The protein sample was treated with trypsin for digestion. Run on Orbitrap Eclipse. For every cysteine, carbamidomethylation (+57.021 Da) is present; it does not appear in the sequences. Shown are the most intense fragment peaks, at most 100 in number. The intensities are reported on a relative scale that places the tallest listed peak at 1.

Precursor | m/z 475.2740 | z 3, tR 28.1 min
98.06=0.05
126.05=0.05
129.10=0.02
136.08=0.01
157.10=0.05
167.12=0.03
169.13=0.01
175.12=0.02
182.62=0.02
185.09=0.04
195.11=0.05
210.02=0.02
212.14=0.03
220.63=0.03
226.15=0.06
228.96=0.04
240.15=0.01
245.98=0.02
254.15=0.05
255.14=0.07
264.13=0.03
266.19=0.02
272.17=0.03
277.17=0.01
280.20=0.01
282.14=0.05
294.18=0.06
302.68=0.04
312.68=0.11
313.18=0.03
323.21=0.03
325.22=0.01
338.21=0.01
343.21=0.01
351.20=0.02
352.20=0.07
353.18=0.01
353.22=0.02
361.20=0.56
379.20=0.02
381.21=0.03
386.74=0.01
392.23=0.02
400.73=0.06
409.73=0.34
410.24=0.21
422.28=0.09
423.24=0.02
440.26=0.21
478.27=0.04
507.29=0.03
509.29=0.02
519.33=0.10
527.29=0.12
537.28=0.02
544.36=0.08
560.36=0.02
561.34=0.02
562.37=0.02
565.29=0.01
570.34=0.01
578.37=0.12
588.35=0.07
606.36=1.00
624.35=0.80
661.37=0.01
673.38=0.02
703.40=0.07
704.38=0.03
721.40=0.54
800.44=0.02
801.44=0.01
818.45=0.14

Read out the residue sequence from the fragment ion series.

A precursor at m/z 475.2740 with charge 3+ means a neutral mass of 1422.800 Da.

y ladder (C-terminus first), start = water + proton (19.018):
y1 175.12: +156.10 = R
y2 272.17: +97.05 = P
y3 343.21: +71.04 = A
y4 440.26: +97.05 = P
y5 527.29: +87.03 = S
y6 624.35: +97.06 = P
y7 721.40: +97.05 = P
y8 818.45: +97.05 = P
The last y ion falls 605.36 short of MH+, which corresponds to an open gap

Here is the b series, read from the N-terminus and starting from a proton (1.007):
b2 226.15: +225.14 = a gap consistent with K + P
b3 313.18: +87.03 = S
b4 410.24: +97.06 = P
b5 507.29: +97.05 = P
b6 606.36: +99.07 = V

Combined: [225.14 Da]SPPVPPPSPAPR. These steps give only the mass of each gap.

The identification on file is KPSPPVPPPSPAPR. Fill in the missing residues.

KP accounts for the 225.14 gap (calc. 225.148).
Whole peptide: calculated 1422.798 Da, measured 1422.800.

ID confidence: near certain
Peak identities: [(157.10, "b3^2"), (167.12, "internal PP-CO"), (175.12, "y1"), (185.09, "internal PS"), (195.11, "internal PP"), (220.63, "y4^2"), (226.15, "b2"), (254.15, "b5^2"), (255.14, "y2-NH3"), (264.13, "internal PSP-H2O"), (272.17, "y2"), (282.14, "internal PSP"), (294.18, "internal PPV"), (312.68, "y6^2"), (313.18, "b3"), (343.21, "y3"), (353.18, "internal PSPA"), (361.20, "y7^2"), (379.20, "internal PSPP"), (381.21, "internal SPPV"), (392.23, "b4-H2O"), (400.73, "y8-H2O^2"), (409.73, "y8^2"), (410.24, "b4"), (423.24, "y4-NH3"), (440.26, "y4"), (478.27, "internal PSPPV"), (507.29, "b5"), (527.29, "y5"), (578.37, "a6"), (588.35, "b6-H2O"), (606.36, "b6"), (624.35, "y6"), (704.38, "y7-NH3"), (721.40, "y7"), (800.44, "y8-H2O"), (818.45, "y8")]